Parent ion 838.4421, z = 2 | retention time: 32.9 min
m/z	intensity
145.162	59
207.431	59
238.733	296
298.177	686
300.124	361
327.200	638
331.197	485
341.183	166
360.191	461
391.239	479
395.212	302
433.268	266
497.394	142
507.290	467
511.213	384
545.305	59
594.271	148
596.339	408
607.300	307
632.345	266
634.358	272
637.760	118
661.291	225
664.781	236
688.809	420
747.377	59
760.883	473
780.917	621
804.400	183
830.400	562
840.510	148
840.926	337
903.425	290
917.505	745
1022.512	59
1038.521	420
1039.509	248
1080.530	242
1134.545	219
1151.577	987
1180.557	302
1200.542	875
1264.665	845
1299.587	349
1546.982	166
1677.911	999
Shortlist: {"PTAAALAYGLDKGTGNR": "fairly high"}
Modifications: none
Formula: C72H118N22O24
Cleavages seen: 6 of 16
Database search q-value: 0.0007
Organism: Escherichia coli
Peptide ends: one end was not made by the enzyme
Labelled peaks: 327.200 [int AAAL]; 341.183 [b4]; 507.290 [b6-H2O]; 596.339 [b7]; 632.345 [y6]; 747.377 [y7]; 780.917 [y16-H2O 2+]; 1080.530 [y10]; 1134.545 [y11-NH3]; 1151.577 [y11]; 1264.665 [y12]

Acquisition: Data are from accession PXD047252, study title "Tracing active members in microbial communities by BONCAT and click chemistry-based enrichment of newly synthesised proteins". Organisms in this study: Saccharomyces cerevisiae and Escherichia coli str. K-12 substr. W3110. The study develops a workflow to enrich newly synthesised proteins labelled by BONCAT (azidohomoalanine) using click chemistry and streptavidin affinity capture for metaproteomics. It was tested on a mixture of AHA-labelled E. coli shifted from glucose to lactose and unlabelled yeast. It was then applied to a laboratory biogas reactor community shifted from glucose to ethanol. Conditions of this sample: extract: newly synthesised protein eluate (amino acid-blocked streptavidin beads). The digesting enzyme was trypsin. Acquired on Bruker Daltonics timsTOF series.